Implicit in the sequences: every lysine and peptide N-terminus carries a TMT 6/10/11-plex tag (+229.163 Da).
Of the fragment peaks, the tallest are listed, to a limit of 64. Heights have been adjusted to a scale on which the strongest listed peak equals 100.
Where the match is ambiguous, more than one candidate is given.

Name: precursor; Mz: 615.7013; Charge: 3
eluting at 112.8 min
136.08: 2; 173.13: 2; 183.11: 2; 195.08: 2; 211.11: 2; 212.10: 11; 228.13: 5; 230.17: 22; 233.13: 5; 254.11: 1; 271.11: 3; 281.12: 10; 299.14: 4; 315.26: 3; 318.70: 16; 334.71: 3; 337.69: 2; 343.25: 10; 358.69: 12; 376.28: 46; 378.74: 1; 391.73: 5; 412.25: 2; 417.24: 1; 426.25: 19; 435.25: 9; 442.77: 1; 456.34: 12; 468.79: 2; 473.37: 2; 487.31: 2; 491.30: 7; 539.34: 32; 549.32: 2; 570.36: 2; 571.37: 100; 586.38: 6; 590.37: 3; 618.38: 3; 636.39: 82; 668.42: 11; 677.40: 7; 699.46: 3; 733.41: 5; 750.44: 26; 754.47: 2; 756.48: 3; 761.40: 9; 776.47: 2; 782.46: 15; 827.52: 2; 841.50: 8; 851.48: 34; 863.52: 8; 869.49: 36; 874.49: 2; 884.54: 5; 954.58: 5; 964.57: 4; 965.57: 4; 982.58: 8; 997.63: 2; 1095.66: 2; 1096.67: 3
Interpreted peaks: 376.28 = y1; 539.34 = y2; 636.39 = y3; 318.70 = y3++; 750.44 = y4; 863.52 = y5; 343.25 = b1; 456.34 = b2; 571.37 = b3; 668.42 = b4; 782.46 = b5; 869.49 = b6; 982.58 = b7; 1095.66 = b8; 618.38 = y3-H2O; 733.41 = y4-NH3; 851.48 = b6-H2O; 964.57 = b7-H2O; 315.26 = a1; 754.47 = a5; 841.50 = a6; 954.58 = a7; 212.10 = int. PN; 228.13 = int. LN; 281.12 = int. PNS-H2O; 299.14 = int. PNS; 136.08 = Y immonium; 230.17 = whole tag; 965.57 = b7-H2O isotope; 1096.67 = b8 isotope
Candidates, best first:
#1 LLDPNSILNPYK (confident, 99%)
PTMs: only the fixed ones; Chemical formula: C80[13C]8H143N17[15N]2O23; Theoretical neutral mass: 1844.0813 Da; Precursor error: +0.4 ppm; Cleavages seen: 11 of 11; Precursor neutral mass: 1844.082 Da

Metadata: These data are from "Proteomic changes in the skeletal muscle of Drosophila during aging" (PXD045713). Taxonomy: Drosophila melanogaster. Sample conditions: run type: fraction series; strain: w1118; material: thorax (skeletal muscle), male; mixed conditions: age 1 week and 8 weeks; fraction: 13. Digest: trypsin. Measured on Orbitrap Fusion (HCD).